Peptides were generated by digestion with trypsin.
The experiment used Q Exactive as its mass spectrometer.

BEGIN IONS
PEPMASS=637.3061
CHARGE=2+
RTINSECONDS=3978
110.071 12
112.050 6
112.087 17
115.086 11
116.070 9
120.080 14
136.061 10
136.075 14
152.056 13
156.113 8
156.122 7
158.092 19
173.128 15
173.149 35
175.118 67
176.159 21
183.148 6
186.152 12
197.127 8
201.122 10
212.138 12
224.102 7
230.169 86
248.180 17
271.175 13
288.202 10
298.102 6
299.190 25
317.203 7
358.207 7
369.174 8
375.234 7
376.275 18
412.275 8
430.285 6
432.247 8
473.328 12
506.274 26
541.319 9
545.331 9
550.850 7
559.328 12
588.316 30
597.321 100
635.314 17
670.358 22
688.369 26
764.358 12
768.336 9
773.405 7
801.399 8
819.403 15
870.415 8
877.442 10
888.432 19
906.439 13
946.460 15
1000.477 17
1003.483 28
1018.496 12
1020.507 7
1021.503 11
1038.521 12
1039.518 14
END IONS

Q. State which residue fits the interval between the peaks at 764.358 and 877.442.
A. A gap of 113.084 fits leucine or isoleucine (L/I), residue mass 113.084.

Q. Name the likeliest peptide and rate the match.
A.
1. [TMT6plex]-S[Phospho]LEEMSLR [very strong, 99%]

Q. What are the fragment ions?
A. 112.087 Imm-R-NH3, 158.092 y1-NH3, 175.118 y1, 230.169 whole tag, 271.175 y2-NH3, 288.202 y2, 358.207 y3-NH3, 369.174 a1, 375.234 y3, 412.275 b2-H3PO4, 506.274 y4, 541.319 b3-H3PO4, 588.316 prec-H3PO4++, 635.314 y5, 670.358 b4-H3PO4, 764.358 y6, 768.336 b4, 801.399 b5-H3PO4, 877.442 y7, 888.432 b6-H3PO4